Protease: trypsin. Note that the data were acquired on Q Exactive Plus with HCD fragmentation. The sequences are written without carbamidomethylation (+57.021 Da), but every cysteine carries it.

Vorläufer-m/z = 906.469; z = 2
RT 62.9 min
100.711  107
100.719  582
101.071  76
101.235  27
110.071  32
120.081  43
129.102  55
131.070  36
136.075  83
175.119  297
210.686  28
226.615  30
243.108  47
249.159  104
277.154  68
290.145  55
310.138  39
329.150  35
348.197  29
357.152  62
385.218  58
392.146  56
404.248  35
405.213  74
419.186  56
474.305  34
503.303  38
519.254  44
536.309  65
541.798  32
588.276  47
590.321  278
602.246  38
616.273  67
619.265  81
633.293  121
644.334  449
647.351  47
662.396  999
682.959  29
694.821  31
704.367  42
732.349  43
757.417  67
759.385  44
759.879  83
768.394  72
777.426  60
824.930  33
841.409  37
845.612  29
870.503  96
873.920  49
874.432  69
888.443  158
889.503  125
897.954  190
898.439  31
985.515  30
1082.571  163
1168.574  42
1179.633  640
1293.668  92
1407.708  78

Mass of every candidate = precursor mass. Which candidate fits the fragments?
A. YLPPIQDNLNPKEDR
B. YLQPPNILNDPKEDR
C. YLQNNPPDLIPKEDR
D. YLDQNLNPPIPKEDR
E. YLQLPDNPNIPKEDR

C, i.e. YLQNNPPDLIPKEDR. Matching b and y ions: 8 for A, 10 for B, 21 for C, 8 for D and 12 for E.

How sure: near certain, 99%
Peak labels:
175.119  y1
290.145  y2
419.186  y3
644.334  y5
757.417  y6
870.503  y7
985.515  y8
1082.571  y9
541.798  y9^2
1179.633  y10
590.321  y10^2
1293.668  y11
647.351  y11^2
1407.708  y12
704.367  y12^2
768.394  y13^2
824.930  y14^2
277.154  b2
405.213  b3
519.254  b4
633.293  b5
759.385  y13-18^2
759.879  y13-17^2
616.273  b5-17
249.159  a2
897.954  precursor-17^2
243.108  QN internal
310.138  PPD internal
357.152  QNN internal
536.309  PPDLI internal
101.071  Imm-Q
136.075  Imm-Y